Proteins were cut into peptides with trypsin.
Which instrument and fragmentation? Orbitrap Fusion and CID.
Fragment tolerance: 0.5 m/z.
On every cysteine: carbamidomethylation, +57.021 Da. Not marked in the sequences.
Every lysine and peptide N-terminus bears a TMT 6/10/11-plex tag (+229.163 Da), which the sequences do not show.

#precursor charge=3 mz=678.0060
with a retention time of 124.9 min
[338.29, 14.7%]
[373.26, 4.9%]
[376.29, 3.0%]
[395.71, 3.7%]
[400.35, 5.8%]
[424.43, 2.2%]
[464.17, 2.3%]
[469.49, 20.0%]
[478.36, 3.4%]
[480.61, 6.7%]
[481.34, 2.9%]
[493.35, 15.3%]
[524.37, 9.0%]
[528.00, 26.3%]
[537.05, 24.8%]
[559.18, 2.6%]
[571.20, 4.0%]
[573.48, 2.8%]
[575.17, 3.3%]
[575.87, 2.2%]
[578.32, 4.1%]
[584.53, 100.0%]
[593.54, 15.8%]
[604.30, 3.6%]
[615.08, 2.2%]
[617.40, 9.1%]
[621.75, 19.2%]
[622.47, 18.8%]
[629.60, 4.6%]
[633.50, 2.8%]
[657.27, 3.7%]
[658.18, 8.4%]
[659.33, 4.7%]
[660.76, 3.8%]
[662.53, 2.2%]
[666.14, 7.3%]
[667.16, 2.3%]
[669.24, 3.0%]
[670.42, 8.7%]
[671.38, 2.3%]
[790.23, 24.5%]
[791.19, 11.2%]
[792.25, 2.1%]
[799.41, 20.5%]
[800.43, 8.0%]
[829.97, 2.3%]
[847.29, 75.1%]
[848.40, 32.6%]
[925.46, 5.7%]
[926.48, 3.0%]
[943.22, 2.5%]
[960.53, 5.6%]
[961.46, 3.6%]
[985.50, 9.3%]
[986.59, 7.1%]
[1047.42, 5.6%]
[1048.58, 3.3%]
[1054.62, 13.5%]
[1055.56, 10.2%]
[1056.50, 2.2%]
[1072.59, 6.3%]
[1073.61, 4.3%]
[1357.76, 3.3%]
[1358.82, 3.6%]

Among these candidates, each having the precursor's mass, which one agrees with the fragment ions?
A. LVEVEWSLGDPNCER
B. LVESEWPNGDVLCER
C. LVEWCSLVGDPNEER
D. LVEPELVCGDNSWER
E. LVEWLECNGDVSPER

Option A, LVEVEWSLGDPNCER.

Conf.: high
Fragment matches: 584.53 b8-H2O^2, 847.29 y7, 848.40 y7 isotope, 528.00 b7-H2O^2, 537.05 b7^2, 790.23 y6, 799.41 b5, 621.75 b9^2, 593.54 b8^2, 493.35 b6^2, 338.29 y5^2, 1054.62 b7-H2O, 791.19 y6 isotope, 1055.56 b7-H2O isotope, 985.50 b6, 617.40 y10^2, 524.37 y9^2, 670.42 b4, 658.18 y5-NH3, 800.43 b5 isotope, 986.59 b6 isotope, 480.61 y8^2, 1072.59 b7, 1047.42 y9, 659.33 y5-NH3 isotope, 1073.61 b7 isotope, 578.32 y4, 657.27 y5-H2O, 395.71 y6^2, 1048.58 y9 isotope, 1357.76 b10, 671.38 b4 isotope, 464.17 y3